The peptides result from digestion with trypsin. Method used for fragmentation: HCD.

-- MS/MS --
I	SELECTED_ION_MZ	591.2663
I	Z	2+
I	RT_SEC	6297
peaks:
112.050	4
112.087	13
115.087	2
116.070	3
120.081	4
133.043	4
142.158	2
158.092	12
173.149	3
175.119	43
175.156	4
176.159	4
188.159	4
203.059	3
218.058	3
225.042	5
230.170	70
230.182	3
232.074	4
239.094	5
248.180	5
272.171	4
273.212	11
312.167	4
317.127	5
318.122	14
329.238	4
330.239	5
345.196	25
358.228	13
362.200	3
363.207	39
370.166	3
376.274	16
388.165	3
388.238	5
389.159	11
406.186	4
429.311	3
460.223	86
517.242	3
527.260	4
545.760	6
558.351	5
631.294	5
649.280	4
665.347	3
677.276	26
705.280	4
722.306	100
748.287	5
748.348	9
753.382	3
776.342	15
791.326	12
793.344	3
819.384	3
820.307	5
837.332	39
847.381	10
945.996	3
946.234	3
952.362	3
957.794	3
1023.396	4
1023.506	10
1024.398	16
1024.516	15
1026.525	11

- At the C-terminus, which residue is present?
  Arginine (R).

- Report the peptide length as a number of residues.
  It has 8 residues.

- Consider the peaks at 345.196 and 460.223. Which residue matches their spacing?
  The observed gap, 115.027, agrees with the residue mass of aspartate (D), 115.027.

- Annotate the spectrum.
  175.119 y1+; 406.186 y3+; 722.306 y6+; 837.332 y7+; 345.196 b1+; 460.223 b2+; 517.242 b3+; 677.276 b4+; 776.342 b5+; 847.381 b6+; 158.092 y1-NH3+; 318.122 y2-NH3+; 389.159 y3-NH3+; 705.280 y6-NH3+; 820.307 y7-NH3+; 649.280 a4+; 748.348 a5+; 819.384 a6+; 218.058 int(GC[Carbamidomethyl]); 232.074 int(AC[Carbamidomethyl]); 317.127 int(GC[Carbamidomethyl]V); 388.165 int(GC[Carbamidomethyl]VA); 112.087 imm R-NH3; 133.043 imm C(cam); 230.170 intact tag

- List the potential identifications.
  [TMT6plex]-DDGC[Carbamidomethyl]VAC[Carbamidomethyl]R
Confidence: 0.99

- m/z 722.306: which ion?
  m/z 722.306, ion y6+, the last 6 residues (GCVACR), charge 1+.

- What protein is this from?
  Uncharacterized protein (CHLRE_17g724400v5, A8J6L0), residues 22 to 29.